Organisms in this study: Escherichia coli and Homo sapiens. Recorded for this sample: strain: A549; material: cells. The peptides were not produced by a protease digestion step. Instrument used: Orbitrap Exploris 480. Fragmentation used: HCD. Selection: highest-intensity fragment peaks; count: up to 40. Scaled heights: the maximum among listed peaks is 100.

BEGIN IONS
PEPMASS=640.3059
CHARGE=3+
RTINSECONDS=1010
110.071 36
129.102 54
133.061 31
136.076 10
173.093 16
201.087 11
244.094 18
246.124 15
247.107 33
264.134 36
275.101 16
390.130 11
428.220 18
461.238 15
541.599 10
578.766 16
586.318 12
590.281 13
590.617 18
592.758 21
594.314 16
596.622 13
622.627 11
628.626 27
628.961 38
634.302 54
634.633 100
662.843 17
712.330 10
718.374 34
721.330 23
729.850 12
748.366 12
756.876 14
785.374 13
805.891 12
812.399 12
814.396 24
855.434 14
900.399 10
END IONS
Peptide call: QYDSTHGKFHGTVKAEN
Certainty: secure, 99%
Mass error: -0.6 ppm; Share of listed intensity explained: 67%; Bond coverage: 8 of 16; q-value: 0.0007; Protein match: Glyceraldehyde-3-phosphate dehydrogenase (GAPDH, P04406); Position in protein: 48-64; Protein's organism: Homo sapiens; Order not fixed by the main ion series: Q1-Y2, S4-T5, G7-F9, G11-V13, K14-E16
Peak identities: {"133.061": "y1", "461.238": "y4", "718.374": "y7", "855.434": "y8", "428.220": "y8^2+", "594.314": "y11^2+", "662.843": "y12^2+", "756.876": "y14^2+", "814.396": "y15^2+", "729.850": "b13^2+", "244.094": "y2-H2O", "748.366": "y14-NH3^2+", "805.891": "y15-NH3^2+", "275.101": "b2-NH3", "390.130": "b3-NH3", "592.758": "b10-NH3^2+", "721.330": "b13-NH3^2+", "785.374": "b14-NH3^2+", "264.134": "a2", "634.302": "parent-H2O^3+", "634.633": "parent-NH3^3+", "173.093": "int AE-CO", "201.087": "int AE", "110.071": "imm H", "136.076": "imm Y"}